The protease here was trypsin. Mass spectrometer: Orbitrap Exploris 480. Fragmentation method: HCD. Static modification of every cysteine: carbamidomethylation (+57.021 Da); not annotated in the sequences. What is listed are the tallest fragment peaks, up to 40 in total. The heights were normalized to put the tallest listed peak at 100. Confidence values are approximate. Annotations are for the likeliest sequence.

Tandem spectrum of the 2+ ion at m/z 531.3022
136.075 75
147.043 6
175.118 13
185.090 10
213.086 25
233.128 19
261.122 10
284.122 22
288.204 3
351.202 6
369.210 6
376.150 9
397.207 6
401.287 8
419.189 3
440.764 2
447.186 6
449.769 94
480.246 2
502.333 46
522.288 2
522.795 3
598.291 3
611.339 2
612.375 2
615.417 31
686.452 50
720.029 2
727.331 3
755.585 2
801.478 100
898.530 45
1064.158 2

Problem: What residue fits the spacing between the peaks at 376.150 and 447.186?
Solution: It works out to 71.036, which fits alanine (A) (residue mass 71.037).

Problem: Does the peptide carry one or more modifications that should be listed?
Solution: No, nothing to report.

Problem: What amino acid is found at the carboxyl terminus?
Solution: Residue: arginine (R).

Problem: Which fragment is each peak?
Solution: 175.118 (y1); 288.204 (y2); 401.287 (y3); 502.333 (y4); 615.417 (y5); 686.452 (y6); 801.478 (y7); 898.530 (y8); 449.769 (y8^2); 261.122 (b2); 376.150 (b3); 447.186 (b4); 440.764 (y8-H2O^2); 233.128 (a2); 419.189 (a4); 185.090 (internal-PD-CO); 213.086 (internal-PD); 284.122 (internal-PDA); 397.207 (internal-PDAI); 611.339 (internal-PDAITL); 136.075 (imm(Y))

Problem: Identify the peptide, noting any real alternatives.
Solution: YPDAITLLR
Certainty: 0.99

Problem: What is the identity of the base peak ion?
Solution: The signal at m/z 801.478 corresponds to y7, namely the last 7 residues (DAITLLR), charge 1+.

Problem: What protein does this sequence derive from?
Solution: Aspartate--tRNA ligase, cytoplasmic (dars-1, Q03577), residues 378 to 386.

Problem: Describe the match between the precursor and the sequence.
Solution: Error -1.7 ppm vs. calculated m/z 531.3031.